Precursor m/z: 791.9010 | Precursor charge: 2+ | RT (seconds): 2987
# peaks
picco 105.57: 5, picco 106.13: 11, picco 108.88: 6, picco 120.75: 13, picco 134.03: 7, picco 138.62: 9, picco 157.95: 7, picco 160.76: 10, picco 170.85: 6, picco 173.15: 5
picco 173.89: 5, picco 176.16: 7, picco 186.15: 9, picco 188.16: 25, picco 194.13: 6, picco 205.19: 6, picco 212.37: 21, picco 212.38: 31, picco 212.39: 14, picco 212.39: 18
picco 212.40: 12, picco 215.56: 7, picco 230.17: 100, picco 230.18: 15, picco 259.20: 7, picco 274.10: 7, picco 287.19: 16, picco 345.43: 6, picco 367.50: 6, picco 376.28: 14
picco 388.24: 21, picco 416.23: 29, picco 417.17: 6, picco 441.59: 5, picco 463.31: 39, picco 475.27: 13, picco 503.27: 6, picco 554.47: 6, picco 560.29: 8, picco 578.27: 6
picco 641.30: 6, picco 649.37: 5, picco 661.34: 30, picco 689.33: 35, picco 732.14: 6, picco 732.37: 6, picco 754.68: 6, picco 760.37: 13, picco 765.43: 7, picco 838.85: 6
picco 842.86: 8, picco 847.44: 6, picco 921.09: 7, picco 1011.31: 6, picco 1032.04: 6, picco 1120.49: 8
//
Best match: (tmt)-GESGEASSADSK(tmt) [near certain, 99%]
Modified residues: a TMT 6/10/11-plex tag on the N-terminus and a TMT 6/10/11-plex tag on K12; Elemental formula: C58[13C]8H109N15[15N]2O27; Calculated monoisotopic mass: 1581.7888 Da; Error: -0.8 ppm; Bond coverage: 9 of 11; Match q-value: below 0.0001; Taxon: Drosophila melanogaster; Neutral mass: 1581.787 Da; Order taken from the database: A9-D10
Fragment assignments:
230.17,cleaved tag
259.20,a1
274.10,int(ESG)
287.19,b1
376.28,y1
388.24,a2
416.23,b2
463.31,y2
475.27,a3
503.27,b3
560.29,b4
649.37,y4
661.34,a5
689.33,b5
732.37,a6
760.37,b6
1120.49,b10

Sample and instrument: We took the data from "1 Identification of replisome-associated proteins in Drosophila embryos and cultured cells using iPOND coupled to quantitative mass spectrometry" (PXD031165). Species sampled: Drosophila melanogaster. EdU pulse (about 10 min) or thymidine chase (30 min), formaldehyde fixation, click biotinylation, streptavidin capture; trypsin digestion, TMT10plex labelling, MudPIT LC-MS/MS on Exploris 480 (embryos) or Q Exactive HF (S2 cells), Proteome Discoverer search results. Sample conditions: material: whole embryos; time: 3-5 h after egg laying (post-MZT); extract: iPOND streptavidin pull-down of EdU-labelled nascent chromatin; multiplexed conditions: EdU pulse and thymidine chase replicates. The peptides result from digestion with trypsin. Tandem mass spectra were obtained by HCD.